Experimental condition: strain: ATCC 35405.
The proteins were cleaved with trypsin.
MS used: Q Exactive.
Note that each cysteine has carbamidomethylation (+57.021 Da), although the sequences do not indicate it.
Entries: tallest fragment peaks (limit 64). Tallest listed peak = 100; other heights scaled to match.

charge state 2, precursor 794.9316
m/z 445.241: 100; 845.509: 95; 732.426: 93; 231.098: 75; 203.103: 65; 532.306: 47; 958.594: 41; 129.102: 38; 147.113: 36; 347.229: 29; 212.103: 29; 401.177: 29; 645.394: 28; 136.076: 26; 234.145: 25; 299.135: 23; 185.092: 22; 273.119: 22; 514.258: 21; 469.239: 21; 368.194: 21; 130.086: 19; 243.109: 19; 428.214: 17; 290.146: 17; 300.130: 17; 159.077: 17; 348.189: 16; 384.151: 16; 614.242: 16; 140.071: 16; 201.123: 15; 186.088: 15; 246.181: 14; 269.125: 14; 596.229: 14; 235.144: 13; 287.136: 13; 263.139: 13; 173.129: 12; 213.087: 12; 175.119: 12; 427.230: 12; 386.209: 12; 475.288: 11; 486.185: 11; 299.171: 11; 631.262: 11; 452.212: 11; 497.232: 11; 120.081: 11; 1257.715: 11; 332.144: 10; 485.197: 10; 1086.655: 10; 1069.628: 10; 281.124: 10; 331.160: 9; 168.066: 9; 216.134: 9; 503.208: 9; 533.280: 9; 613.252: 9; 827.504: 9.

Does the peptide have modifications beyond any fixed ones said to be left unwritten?
No reportable modification.

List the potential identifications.
TETGNQIISLGQTVK, 99%

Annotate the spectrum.
129.102 is y1-18, 130.086 is y1-17, 147.113 is y1, 159.077 is int(TG), 173.129 is int(IS-28), 186.088 is int(GQ), 201.123 is int(IS), 203.103 is a2, 213.087 is b2-18, 231.098 is b2, 243.109 is int(NQ), 246.181 is y2, 269.125 is int(GQT-18), 273.119 is int(TGN), 287.136 is int(GQT), 299.171 is int(LGQ), 300.130 is int(GNQ), 332.144 is b3, 347.229 is y3, 401.177 is int(TGNQ), 475.288 is y4, 485.197 is b5-18, 486.185 is b5-17, 503.208 is b5, 532.306 is y5, 613.252 is b6-18, 614.242 is b6-17, 631.262 is b6, 645.394 is y6, 732.426 is y7, 827.504 is y8-18, 845.509 is y8, 958.594 is y9, 1069.628 is y10-17, 1086.655 is y10, 1257.715 is y12

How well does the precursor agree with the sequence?
Using the theoretical m/z of 794.9307, one obtains an error of +1.2 ppm.